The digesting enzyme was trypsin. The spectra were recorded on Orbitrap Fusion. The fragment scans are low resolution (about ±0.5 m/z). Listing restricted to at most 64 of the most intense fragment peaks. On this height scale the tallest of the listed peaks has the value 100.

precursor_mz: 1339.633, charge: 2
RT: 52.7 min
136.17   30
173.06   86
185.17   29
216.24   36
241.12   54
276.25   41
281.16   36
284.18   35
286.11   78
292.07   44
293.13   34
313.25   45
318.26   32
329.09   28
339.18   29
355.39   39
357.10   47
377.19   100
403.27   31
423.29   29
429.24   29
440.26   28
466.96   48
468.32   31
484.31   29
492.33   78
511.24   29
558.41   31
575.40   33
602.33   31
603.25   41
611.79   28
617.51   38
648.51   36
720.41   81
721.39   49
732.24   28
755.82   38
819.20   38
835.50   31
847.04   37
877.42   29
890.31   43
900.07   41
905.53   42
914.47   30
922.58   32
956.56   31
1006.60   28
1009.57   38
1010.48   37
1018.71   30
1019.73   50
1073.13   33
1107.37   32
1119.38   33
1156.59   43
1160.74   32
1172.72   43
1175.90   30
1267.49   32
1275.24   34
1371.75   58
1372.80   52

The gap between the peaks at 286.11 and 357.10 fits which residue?
The separation is 70.99, consistent with alanine (A) at residue mass 71.04.

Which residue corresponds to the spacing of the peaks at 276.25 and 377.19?
A gap of 100.94 fits threonine (T), residue mass 101.05.

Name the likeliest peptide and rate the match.
TALAQYQELAAFSQFSSDLDDTTR (99%)

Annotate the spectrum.
y3 (377.19), b2 (173.06), y6 (720.41), y4 (492.33), b3 (286.11), y12 (1371.75), y12 iso1 (1372.80), y6 iso1 (721.39), b4 (357.10), y10 (1156.59), b8 (905.53), y2 (276.25), y9 (1009.57), b6 (648.51), y8 (922.58), b11 (1160.74), y7 (835.50), b5-NH3 (468.32), b9 (1018.71), Y immonium (136.17), b4-H2O (339.18), a8 (877.42)

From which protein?
ATP synthase subunit alpha (atpA, P57122), residues 395 to 418.

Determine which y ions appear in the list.
y2, y3, y4, y6, y7, y8, y9, y10 and y12.